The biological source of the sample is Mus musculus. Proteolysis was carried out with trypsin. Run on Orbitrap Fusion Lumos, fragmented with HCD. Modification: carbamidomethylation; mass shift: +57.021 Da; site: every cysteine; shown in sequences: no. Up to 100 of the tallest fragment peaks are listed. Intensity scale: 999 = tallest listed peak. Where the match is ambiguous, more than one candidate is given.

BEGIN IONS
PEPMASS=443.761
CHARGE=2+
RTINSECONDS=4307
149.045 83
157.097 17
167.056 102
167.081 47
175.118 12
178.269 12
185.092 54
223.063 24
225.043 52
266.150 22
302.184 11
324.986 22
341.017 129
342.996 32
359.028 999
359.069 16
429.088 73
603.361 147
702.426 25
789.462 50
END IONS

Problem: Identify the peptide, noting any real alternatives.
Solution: PSVPLFAR
Assignment confidence: confident, 99%

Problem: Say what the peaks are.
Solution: a2 157.097 | b2-H2O 167.081 | y1 175.118 | b2 185.092 | b3-H2O 266.150 | y5(2+) 302.184 | y5 603.361 | y6 702.426 | y7 789.462

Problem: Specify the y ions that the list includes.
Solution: y1, y5, y6 and y7.